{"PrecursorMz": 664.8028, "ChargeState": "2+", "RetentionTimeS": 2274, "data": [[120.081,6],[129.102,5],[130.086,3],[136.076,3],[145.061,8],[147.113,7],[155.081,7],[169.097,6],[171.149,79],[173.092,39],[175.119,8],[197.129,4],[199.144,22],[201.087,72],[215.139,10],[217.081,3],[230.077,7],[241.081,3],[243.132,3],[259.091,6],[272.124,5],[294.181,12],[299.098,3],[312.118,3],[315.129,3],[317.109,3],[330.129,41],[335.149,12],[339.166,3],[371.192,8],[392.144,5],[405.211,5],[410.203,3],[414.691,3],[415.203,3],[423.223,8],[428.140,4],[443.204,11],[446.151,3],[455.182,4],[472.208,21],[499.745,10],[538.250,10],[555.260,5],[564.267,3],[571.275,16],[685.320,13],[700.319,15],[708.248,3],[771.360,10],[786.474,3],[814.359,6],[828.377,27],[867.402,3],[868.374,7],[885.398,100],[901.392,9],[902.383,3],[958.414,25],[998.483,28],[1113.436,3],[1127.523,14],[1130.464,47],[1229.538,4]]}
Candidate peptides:
1. VVD(+57.02)GSEFDEFK (90%)
Mods: carbamidomethylation on D3
Elemental formula: C59H85N13O22
Intensity explained: 35%
Bond coverage: 10 of 10
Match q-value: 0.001
Protein match: Propionyl CoA carboxylase beta subunit (lpg1827, Q5ZUH1)
Position in protein: 310-320
Species: Legionella pneumophila
Matched peaks: 171.149 a2+, 1130.464 y9+, 958.414 y8+, 199.144 b2+, 685.320 y5+, 294.181 y2+, 538.250 y4+, 901.392 y7+, 371.192 b3+, 423.223 y3+, 147.113 y1+, 814.359 y6+, 120.081 immonium F, 405.211 y3-H2O+, 392.144 int(EFD), 129.102 y1-H2O+, 1229.538 y10+, 1113.436 y9-NH3+, 317.109 int(D(+57.02)GS), 446.151 int(D(+57.02)GSE), 130.086 y1-NH3+, 299.098 int(D(+57.02)GS-H2O), 410.203 b4-H2O+

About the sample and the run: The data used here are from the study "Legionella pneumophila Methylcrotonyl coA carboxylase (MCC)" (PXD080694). The study covers Legionella pneumophila subsp. pneumophila and Legionella pneumophila subsp. pneumophila str. Philadelphia 1. The sample: strain: Philadelphia 1 (ATCC 33152); extract: StrepXT affinity purification, SDS-PAGE gel band. Proteins were subjected to digestion with trypsin. Instrument = Orbitrap Exploris 240.